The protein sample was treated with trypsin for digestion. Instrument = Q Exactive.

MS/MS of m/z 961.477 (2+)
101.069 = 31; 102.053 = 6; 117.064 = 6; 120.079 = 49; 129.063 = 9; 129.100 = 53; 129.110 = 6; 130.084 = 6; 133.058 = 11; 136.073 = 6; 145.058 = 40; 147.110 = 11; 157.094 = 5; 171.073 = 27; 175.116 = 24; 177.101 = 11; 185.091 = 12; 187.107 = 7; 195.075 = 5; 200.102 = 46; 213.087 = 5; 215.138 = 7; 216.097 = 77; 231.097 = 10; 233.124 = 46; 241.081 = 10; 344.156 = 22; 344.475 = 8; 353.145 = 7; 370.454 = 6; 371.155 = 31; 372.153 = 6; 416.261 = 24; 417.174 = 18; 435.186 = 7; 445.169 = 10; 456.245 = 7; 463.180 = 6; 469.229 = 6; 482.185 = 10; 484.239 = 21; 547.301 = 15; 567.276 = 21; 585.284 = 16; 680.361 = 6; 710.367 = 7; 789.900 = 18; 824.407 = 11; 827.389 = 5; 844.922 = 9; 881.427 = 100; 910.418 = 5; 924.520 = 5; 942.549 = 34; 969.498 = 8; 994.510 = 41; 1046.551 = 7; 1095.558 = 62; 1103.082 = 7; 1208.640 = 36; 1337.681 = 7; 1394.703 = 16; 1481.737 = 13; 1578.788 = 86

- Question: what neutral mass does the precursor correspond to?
  Result 1920.939 Da; calc: (m/z − 1.00728) × 2.

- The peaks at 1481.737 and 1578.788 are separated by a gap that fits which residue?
  The difference is 97.051, which corresponds to proline (P), residue mass 97.053.

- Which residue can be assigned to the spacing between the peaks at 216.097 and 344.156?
  The peaks are 128.059 apart, matching glutamine (Q) with residue mass 128.059.

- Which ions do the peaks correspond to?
  Q immonium = 101.069; a2 = 117.064; Y immonium = 136.073; b2 = 145.058; y1 = 175.116; int PS = 185.091; int AQ = 200.102; int LT = 215.138; b3 = 216.097; b4 = 344.156; int PSGE = 371.155; y4 = 416.261; int PSGEL = 484.239; y5 = 547.301; int PSGELT = 585.284; y6 = 710.367; y15(2+) = 789.900; y7 = 824.407; b9 = 827.389; y16-H2O(2+) = 844.922; y8 = 881.427; b10-H2O = 910.418; y9 = 994.510; y10 = 1095.558; y11 = 1208.640; y12 = 1337.681; y13 = 1394.703; y14 = 1481.737; y15 = 1578.788

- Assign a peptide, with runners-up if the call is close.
  1. SGAQPSGELTIGNYMGALR (99%)

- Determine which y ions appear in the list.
  y1, y4, y5, y6, y7, y8, y9, y10, y11, y12, y13, y14 and y15.